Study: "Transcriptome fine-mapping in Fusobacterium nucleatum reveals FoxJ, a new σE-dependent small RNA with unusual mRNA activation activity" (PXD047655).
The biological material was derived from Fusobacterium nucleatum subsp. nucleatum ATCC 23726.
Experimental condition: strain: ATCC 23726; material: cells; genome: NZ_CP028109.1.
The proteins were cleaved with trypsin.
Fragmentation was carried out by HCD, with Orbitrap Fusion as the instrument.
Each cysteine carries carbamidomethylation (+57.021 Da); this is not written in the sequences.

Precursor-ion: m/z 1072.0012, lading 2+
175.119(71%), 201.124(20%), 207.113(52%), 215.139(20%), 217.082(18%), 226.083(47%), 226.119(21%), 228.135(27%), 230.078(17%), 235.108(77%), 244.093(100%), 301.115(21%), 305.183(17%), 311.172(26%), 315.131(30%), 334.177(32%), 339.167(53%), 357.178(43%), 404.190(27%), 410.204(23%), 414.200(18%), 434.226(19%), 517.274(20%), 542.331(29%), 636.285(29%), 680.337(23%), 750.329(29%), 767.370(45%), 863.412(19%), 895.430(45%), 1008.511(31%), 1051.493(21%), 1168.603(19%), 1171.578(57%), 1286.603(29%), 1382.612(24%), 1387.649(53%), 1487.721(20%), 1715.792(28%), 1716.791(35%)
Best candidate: ENLAGGDVTDYIQSYINDR
Confidence: secure, 99%
Mods: none
Elemental formula: C91H139N25O35
Mass error: +0.6 ppm
Share of listed intensity explained: 62%
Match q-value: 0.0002
Protein match: AlgX/AlgJ SGNH hydrolase-like domain-containing protein (HMPREF0397_1937, D5RFF2)
Position in protein: 45-63
Species: Fusobacterium nucleatum
Measured neutral mass: 2141.988 Da
Assignments:
mz,ion
244.093,b2
175.119,y1
1171.578,y9
1387.649,y11
339.167,b3-H2O
226.083,b2-H2O
895.430,y7
767.370,y6
357.178,b3
1716.791,y15 M+1
1008.511,y8
1286.603,y10
1715.792,y15
404.190,y3
228.135,int(NL)
680.337,y5
410.204,b4-H2O
301.115,int(AGGD)
517.274,y4
201.124,int(VT)
217.082,int(TD)
230.078,int(ND)